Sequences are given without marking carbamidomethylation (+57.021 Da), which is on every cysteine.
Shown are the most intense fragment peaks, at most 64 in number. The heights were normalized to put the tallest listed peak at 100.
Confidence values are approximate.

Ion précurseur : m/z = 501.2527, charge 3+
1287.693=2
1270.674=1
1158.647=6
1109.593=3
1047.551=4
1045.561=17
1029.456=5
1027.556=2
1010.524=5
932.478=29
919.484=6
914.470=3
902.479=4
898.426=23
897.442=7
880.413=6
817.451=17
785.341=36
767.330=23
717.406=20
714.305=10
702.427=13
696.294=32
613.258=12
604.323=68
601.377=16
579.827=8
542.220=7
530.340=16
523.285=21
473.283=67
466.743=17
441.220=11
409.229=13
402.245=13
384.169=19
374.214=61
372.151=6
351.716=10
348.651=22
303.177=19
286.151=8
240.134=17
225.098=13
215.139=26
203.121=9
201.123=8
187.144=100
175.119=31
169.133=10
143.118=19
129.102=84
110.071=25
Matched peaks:
y(1): 175.12
y(3): 303.18
y(4): 374.21
y(5): 473.28
y(6): 604.32
y(7): 717.41
y(11): 1047.55
b(2): 225.10
b(5): 542.22
b(6): 613.26
b(7): 714.31
b(8): 785.34
b(9): 898.43
y(3)-NH3: 286.15
b(7)-H2O: 696.29
b(7)-H2O++: 348.65
b(8)-H2O: 767.33
b(8)-H2O++: 384.17
b(9)-H2O: 880.41
H immonium: 110.07
Matches: {"HSETSATALMVAAGR": 0.99}
PTMs: none
Error: +0.5 ppm
Bonds covered: 11 of 14
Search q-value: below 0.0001
Source protein: 3'-5' RNA helicase YTHDC2 (YTHDC2, Q9H6S0)
Taxon: Homo sapiens
Residues the ladder does not order: H1-S2, E3-T4, A13-G14

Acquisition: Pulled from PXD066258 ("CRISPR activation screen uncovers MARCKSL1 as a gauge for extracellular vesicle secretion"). Taxonomy: Homo sapiens. Proteins were proteolysed with trypsin. The experiment used HCD for fragmentation.